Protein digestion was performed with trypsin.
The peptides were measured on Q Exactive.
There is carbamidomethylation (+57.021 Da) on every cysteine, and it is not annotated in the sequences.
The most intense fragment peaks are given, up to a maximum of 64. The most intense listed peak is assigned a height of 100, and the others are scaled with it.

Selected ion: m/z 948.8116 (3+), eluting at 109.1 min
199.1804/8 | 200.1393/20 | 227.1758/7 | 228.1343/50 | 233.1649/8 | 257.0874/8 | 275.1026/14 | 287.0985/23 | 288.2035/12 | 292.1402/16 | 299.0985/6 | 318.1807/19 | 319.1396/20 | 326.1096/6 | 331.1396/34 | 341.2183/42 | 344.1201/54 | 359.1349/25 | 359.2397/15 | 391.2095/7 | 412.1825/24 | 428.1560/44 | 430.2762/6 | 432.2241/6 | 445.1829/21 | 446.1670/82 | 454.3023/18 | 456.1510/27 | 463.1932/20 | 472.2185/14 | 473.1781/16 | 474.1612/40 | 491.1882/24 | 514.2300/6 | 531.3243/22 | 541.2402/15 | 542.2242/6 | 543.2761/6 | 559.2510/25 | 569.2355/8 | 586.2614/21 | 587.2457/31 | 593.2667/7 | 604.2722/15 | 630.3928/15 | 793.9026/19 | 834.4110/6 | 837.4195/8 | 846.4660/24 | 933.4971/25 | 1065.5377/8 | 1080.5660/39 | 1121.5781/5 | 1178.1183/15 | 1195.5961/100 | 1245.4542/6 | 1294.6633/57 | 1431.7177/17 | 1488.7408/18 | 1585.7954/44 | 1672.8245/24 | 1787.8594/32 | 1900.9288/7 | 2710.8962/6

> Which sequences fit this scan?
DGNGFLINLIDSPGHVDFSSEVTAALR
Chance of being right: 0.99
Next best: none in contention

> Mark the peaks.
internal LI-CO: 199.1804
internal IN-CO: 200.1393
internal LI: 227.1758
internal IN: 228.1343
b(3): 287.0985
y(2): 288.2035
internal PGH: 292.1402
internal GFL: 318.1807
internal NGF: 319.1396
b(4)-H2O: 326.1096
internal LIN: 341.2183
b(4): 344.1201
y(3): 359.2397
internal PGHV: 391.2095
y(4): 430.2762
internal NGFL: 432.2241
internal LINL: 454.3023
a(5): 463.1932
b(5)-H2O: 473.1781
b(5)-NH3: 474.1612
b(5): 491.1882
y(5): 531.3243
b(6)-H2O: 586.2614
b(6)-NH3: 587.2457
b(6): 604.2722
y(6): 630.3928
y(8): 846.4660
y(9): 933.4971
y(10): 1080.5660
y(11): 1195.5961
y(12): 1294.6633
y(13): 1431.7177
y(14): 1488.7408
y(15): 1585.7954
y(16): 1672.8245
y(17): 1787.8594
y(18): 1900.9288

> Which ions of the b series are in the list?
b3, b4, b5 and b6.